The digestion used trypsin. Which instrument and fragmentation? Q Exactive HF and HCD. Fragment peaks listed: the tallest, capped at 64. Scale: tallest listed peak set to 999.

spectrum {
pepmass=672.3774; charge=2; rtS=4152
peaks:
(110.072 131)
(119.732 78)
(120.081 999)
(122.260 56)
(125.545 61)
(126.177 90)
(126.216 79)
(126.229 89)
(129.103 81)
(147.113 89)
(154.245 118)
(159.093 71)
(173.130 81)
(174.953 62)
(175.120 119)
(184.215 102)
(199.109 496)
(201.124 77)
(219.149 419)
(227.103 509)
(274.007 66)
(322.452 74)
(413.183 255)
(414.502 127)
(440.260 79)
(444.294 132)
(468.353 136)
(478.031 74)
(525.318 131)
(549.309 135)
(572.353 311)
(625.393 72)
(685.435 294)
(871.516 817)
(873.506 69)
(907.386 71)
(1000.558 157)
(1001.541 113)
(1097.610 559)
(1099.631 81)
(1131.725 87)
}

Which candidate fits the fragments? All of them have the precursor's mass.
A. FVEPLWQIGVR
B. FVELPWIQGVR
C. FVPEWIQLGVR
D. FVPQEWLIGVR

FVPEWIQLGVR, listed as C.

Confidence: 0.99
Peak identities: 120.081 imm(F), 159.093 imm(W), 175.120 y1, 199.109 int PE-CO, 219.149 a2, 227.103 int PE, 413.183 int PEW, 444.294 y4, 549.309 y9^2+, 572.353 y5, 685.435 y6, 871.516 y7, 1000.558 y8, 1097.610 y9